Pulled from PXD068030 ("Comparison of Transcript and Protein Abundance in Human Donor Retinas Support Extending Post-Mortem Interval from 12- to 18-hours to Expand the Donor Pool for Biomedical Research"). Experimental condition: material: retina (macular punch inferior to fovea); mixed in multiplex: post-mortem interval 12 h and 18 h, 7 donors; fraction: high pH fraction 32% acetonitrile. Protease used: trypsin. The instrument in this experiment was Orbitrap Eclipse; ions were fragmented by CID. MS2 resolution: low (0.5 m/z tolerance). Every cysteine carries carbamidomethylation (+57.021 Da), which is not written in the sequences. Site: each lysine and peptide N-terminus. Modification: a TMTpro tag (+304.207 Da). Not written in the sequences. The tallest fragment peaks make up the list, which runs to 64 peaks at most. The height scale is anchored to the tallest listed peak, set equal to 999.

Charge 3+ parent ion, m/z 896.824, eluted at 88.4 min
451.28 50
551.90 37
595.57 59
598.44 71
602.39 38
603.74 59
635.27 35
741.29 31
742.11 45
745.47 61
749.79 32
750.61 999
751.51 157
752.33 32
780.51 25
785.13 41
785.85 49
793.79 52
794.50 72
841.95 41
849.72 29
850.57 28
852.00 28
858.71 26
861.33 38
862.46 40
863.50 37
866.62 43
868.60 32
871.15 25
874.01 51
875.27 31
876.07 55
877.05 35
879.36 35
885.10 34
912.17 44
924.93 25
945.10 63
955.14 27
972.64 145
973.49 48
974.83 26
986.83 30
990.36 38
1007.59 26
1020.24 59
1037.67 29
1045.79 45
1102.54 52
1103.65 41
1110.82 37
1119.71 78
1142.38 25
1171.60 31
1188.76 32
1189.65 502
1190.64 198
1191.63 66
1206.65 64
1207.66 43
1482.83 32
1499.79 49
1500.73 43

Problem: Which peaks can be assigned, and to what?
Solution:
  451.28 y1
  598.44 y2
  745.47 y3
  1206.65 y7
  1499.79 y10
  750.61 y10^2
  602.39 b3
  1189.65 b9
  1482.83 b12
  972.64 y5 or b16^2
  1190.64 b9 M+1
  1207.66 y7 M+1
  1500.73 y10 M+1

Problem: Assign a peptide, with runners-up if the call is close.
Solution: SPITGNDLSPPVSFNLM(+15.99)FK (0.99)

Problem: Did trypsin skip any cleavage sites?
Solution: None present.

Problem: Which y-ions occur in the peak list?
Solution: y1, y2, y3, y7 and y10.

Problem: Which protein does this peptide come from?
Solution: Glycine--tRNA ligase (GARS1, P41250), residues 265 to 283.

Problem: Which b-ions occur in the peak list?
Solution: b3, b9 and b12.